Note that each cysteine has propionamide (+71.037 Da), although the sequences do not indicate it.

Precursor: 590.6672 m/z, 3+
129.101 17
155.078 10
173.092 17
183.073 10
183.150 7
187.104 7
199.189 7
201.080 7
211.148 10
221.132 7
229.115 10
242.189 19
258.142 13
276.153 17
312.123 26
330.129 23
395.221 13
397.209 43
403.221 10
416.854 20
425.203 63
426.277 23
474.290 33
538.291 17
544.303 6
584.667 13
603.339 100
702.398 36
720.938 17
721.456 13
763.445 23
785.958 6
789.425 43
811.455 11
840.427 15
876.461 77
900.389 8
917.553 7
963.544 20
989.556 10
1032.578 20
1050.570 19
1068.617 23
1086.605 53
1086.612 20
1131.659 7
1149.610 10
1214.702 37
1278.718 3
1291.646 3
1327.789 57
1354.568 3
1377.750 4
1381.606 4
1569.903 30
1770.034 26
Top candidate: EAEILKPLSSVEVVEK (prob. 99%)
Mods: none; Formula: C79H136N18O27; Monoisotopic mass: 1768.9822 Da; Precursor error: -1.4 ppm; Intensity explained: 69%; Bond coverage: 12 of 15; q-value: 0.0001; Protein match: Titin (A0A8P4FY84); Taxon: Dicentrarchus labrax; Observed mass: 1768.980 Da; Order taken from the database: E1-A2, E15-K16
Peak annotations: 276.153 is y2, 474.290 is y4, 603.339 is y5, 702.398 is y6, 789.425 is y7, 395.221 is y7++, 876.461 is y8, 989.556 is y9, 1086.605 is y10, 1214.702 is y11, 1327.789 is y12, 720.938 is y13++, 1569.903 is y14, 330.129 is b3, 129.101 is y1-H2O, 258.142 is y2-H2O, 183.073 is b2-H2O, 312.123 is b3-H2O, 425.203 is b4-H2O, 538.291 is b5-H2O, 763.445 is b7-H2O, 963.544 is b9-H2O, 1050.570 is b10-H2O, 1278.718 is b12-H2O, 1377.750 is b13-H2O, 173.092 is a2, 584.667 is prec-H2O+++

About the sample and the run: The material is from Dicentrarchus labrax. Conditions of this sample: run type: pooled QC. Cleavage enzyme: trypsin. MS/MS acquired on TripleTOF 5600.